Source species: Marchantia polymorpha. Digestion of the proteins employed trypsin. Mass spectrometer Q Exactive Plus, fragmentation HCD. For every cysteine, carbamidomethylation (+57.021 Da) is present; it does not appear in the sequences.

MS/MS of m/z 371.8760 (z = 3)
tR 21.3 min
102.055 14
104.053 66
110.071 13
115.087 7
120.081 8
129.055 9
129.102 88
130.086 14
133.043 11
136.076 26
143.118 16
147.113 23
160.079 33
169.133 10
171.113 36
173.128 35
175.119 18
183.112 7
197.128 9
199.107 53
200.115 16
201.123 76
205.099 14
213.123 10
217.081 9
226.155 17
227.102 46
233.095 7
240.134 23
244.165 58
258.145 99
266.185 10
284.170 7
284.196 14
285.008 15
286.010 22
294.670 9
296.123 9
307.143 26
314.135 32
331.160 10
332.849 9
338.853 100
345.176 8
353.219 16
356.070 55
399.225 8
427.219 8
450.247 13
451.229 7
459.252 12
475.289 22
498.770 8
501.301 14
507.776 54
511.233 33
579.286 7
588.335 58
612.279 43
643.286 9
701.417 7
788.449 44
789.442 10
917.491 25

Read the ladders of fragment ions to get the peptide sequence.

The neutral mass of the precursor (m/z 371.8760, 3+) is 1112.606 Da.

The y ladder begins at 19.018 (water plus a proton) and is read from the C-terminus:
y1 147.113: +128.095 = K
y2 244.165: +97.052 = P
y4 501.301: +257.136 = a gap, perhaps A + W, or E + K, or R + T
y5 588.335: +87.034 = S
y6 701.417: +113.082 = L/I
y7 788.449: +87.032 = S
y8 917.491: +129.042 = E
Remaining mass between the last y ion and MH+: 196.12 = a gap, perhaps P + V

These steps get as far as (196.12 Da)ESLS(257.136 Da)PK, leaving the gaps open. L = Leu or Ile.

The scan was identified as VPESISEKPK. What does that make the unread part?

VP weighs 196.121, for the gap of 196.12.
EK weighs 257.138, for the gap of 257.136.
Total: 1112.608 Da calculated, 1112.606 Da from the precursor.

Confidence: 99%
Interpreted peaks: 147.11 [y1]; 244.17 [y2]; 501.30 [y4]; 588.34 [y5]; 294.67 [y5 2+]; 701.42 [y6]; 788.45 [y7]; 917.49 [y8]; 459.25 [y8 2+]; 507.78 [y9 2+]; 338.85 [y9 3+]; 197.13 [b2]; 129.10 [y1-H2O]; 130.09 [y1-NH3]; 226.16 [y2-H2O]; 450.25 [y8-H2O 2+]; 498.77 [y9-H2O 2+]; 427.22 [b8-NH3 2+]; 169.13 [a2]; 296.12 [internal PES-H2O]; 314.14 [internal PES]; 345.18 [internal SEK]; 102.06 [imm E]